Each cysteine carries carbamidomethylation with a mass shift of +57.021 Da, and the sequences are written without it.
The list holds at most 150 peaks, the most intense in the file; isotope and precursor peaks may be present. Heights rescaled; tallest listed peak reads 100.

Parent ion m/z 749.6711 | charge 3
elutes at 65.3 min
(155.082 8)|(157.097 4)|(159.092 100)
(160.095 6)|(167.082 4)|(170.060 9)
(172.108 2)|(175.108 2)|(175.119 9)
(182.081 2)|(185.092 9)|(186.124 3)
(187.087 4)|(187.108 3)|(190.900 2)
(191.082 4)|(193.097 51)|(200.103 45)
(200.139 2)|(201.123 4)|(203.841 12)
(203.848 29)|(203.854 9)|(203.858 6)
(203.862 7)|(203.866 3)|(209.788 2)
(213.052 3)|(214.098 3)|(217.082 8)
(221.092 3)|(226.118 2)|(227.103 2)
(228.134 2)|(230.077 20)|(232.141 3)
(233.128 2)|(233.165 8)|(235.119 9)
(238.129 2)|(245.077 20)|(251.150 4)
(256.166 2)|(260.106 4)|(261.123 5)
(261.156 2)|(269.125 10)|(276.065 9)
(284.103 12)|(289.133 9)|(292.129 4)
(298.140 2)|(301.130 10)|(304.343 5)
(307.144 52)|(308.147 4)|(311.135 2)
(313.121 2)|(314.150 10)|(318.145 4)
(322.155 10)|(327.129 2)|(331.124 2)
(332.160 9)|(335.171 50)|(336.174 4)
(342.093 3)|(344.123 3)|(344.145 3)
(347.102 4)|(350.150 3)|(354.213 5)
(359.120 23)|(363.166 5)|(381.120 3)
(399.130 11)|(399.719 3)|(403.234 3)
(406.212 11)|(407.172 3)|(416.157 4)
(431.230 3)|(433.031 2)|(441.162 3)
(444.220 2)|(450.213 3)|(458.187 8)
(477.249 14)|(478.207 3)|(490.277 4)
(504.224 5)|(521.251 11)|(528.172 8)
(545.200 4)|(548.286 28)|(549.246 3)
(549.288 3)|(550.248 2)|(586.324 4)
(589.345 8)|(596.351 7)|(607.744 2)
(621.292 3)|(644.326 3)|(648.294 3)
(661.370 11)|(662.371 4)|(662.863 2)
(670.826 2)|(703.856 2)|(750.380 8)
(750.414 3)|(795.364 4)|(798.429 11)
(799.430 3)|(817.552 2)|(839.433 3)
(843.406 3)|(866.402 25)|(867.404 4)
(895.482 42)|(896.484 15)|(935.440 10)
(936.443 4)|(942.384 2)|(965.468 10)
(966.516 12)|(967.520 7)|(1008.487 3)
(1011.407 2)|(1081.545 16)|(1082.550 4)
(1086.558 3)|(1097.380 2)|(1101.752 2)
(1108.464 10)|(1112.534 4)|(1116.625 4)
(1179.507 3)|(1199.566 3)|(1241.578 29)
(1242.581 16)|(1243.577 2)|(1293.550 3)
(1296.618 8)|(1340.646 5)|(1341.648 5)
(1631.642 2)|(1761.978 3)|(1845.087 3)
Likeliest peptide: AAGYWNDEVCDAPHIAAVCK
Conf.: 99%
Also possible: none
PTMs: only the fixed ones
Mass error: +1.3 ppm
Matched intensity: 51%
Backbone bonds with an ion: 14 of 19
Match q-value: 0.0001
Measured neutral mass: 2245.991 Da
Assigned peaks:
m/z 159.092: immonium W
m/z 160.095: immonium W 13C
m/z 172.108: a3
m/z 200.103: b3
m/z 256.166: internal IAA
m/z 289.133: y2-H2O
m/z 292.129: internal AGY
m/z 307.144: y2
m/z 308.147: y2 13C
m/z 335.171: a4
m/z 336.174: a4 13C
m/z 344.145: internal DEV
m/z 347.102: internal CDA
m/z 359.120: internal NDE
m/z 363.166: b4
m/z 399.719: y7 2+
m/z 406.212: y3
m/z 407.172: internal GYW
m/z 416.157: internal WND
m/z 458.187: internal NDEV
m/z 477.249: y4
m/z 478.207: internal AGYW
m/z 490.277: internal PHIAA
m/z 521.251: a5
m/z 545.200: internal WNDE
m/z 548.286: y5
m/z 549.246: b5
m/z 549.288: y5 13C
m/z 550.248: b5 13C
m/z 589.345: internal PHIAAV
m/z 621.292: y11 2+
m/z 661.370: y6
m/z 662.371: y6 13C
m/z 670.826: y12 2+
m/z 798.429: y7
m/z 799.430: y7 13C
m/z 895.482: y8
m/z 896.484: y8 13C
m/z 966.516: y9
m/z 967.520: y9 13C
m/z 1081.545: y10
m/z 1082.550: y10 13C
m/z 1241.578: y11
m/z 1242.581: y11 13C
m/z 1243.577: y11 13C2
m/z 1340.646: y12
m/z 1341.648: y12 13C
Probably co-isolated: TTPSFVAFNETER/2 at m/z 749.86, with y1 175.119, y5 648.294, y6 795.364, y7 866.402, b9 965.468, y9 1112.534, y10 1199.566, y11 1296.618

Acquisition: Digest: trypsin. Spectra from Q Exactive.